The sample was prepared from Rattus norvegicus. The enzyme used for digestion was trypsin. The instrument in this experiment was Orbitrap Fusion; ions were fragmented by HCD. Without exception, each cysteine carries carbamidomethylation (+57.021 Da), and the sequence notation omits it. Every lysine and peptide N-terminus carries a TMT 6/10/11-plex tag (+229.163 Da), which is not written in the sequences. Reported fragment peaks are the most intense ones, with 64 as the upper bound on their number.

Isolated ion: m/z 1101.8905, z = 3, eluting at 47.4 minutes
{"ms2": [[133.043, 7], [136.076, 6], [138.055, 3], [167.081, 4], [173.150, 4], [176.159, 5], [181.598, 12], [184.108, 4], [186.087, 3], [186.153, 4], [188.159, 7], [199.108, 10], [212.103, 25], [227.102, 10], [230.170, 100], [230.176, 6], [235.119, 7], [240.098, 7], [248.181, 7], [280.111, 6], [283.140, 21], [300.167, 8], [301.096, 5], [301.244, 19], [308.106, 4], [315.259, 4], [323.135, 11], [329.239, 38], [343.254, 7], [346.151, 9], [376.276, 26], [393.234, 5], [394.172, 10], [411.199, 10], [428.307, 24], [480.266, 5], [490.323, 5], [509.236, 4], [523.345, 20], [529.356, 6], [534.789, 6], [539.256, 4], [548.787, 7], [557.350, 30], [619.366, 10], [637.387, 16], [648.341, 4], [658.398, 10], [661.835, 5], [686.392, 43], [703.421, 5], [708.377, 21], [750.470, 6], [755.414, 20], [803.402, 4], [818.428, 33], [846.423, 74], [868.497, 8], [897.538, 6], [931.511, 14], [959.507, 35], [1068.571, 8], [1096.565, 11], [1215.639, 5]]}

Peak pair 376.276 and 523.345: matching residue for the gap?
Gap of 147.069 observed, consistent with residue mass 147.068 for phenylalanine (F).

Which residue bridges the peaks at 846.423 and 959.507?
A residue mass of 113.084, that of leucine or isoleucine (L/I), matches the observed gap of 113.084.

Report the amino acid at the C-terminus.
K = lysine.

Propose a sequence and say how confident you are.
VVEECLHPEPNAQQEVGTCFLNFK
Probability correct: 0.99

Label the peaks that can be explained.
y1 at 376.276 | y2 at 523.345 | y3 at 637.387 | y4 at 750.470 | y5 at 897.538 | y8 at 1215.639 | b1 at 329.239 | b2 at 428.307 | b3 at 557.350 | b4 at 686.392 | b5 at 846.423 | b6 at 959.507 | b7 at 1096.565 | b7^2 at 548.787 | b9^2 at 661.835 | a1 at 301.244 | a3 at 529.356 | a4 at 658.398 | a5 at 818.428 | a6 at 931.511 | a7 at 1068.571 | internal-PN-CO at 184.108 | internal-NA at 186.087 | internal-PE-CO at 199.108 | internal-PN at 212.103 | internal-PE at 227.102 | internal-HP at 235.119 | internal-CF-CO at 280.111 | internal-PNA at 283.140 | internal-CF at 308.106 | internal-PNAQ at 411.199 | internal-PEPNA at 509.236 | internal-PNAQQ at 539.256 | Imm-C(cam) at 133.043 | tag ion at 230.170